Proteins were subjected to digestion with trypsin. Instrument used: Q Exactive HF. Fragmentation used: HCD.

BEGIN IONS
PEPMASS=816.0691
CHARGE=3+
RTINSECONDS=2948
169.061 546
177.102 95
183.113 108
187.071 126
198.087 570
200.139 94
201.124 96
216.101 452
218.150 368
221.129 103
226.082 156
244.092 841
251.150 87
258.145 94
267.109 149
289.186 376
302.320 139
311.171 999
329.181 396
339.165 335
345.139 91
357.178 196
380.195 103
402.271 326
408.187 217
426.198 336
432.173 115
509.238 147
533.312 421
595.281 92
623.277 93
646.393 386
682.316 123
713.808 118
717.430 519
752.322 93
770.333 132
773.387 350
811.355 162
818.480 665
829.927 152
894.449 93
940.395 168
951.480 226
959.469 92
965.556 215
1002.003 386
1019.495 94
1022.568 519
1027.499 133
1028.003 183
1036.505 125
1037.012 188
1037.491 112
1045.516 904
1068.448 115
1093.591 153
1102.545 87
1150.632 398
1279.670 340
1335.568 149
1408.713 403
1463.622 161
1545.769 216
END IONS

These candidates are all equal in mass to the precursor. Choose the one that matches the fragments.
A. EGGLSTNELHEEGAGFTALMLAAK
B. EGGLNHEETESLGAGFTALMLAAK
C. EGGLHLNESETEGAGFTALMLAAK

The answer is EGGLSTNELHEEGAGFTALMLAAK, option A. Totals of matched b and y ions: 23 for A, 15 for B and 16 for C.

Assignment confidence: 99%
Annotation: 218.150 = y2; 289.186 = y3; 402.271 = y4; 533.312 = y5; 646.393 = y6; 717.430 = y7; 818.480 = y8; 965.556 = y9; 1022.568 = y10; 1093.591 = y11; 1150.632 = y12; 1279.670 = y13; 1408.713 = y14; 1545.769 = y15; 773.387 = y15(2+); 829.927 = y16(2+); 894.449 = y17(2+); 951.480 = y18(2+); 1002.003 = y19(2+); 1045.516 = y20(2+); 187.071 = b2; 244.092 = b3; 357.178 = b4; 200.139 = y2-18; 201.124 = y2-17; 1036.505 = y20-18(2+); 1037.012 = y20-17(2+); 169.061 = b2-18; 226.082 = b3-18; 339.165 = b4-18; 426.198 = b5-18; 770.333 = b8-18; 1335.568 = b13-18; 1463.622 = b15-18; 216.101 = a3; 329.181 = a4; 251.150 = int. LH; 258.145 = int. GLS; 267.109 = int. HE; 345.139 = int. TNE; 380.195 = int. ELH; 432.173 = int. STNE; 509.238 = int. ELHE